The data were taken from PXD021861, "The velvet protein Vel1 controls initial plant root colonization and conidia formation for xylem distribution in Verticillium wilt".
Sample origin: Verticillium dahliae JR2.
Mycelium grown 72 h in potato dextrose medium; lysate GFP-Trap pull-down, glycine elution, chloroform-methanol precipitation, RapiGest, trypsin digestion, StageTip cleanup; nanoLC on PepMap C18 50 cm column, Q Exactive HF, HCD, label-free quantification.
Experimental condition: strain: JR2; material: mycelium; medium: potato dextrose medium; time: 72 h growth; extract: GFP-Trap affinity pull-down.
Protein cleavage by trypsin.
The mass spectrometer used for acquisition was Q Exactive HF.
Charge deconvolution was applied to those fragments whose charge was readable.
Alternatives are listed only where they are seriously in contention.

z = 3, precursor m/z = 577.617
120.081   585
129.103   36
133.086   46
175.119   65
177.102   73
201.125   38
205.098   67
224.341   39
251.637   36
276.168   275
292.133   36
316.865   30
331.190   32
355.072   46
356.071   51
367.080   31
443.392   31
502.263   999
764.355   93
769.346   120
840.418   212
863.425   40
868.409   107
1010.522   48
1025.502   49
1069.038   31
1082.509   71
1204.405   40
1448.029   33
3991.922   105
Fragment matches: 175.119 (y1), 276.168 (y2), 1082.509 (y9), 502.263 (b4), 863.425 (b7-CH4SO), 120.081 (immonium F)
Top candidate: M[+15.9949]LIQFYDIASQETR (60%)
Observed mass: 1729.829 Da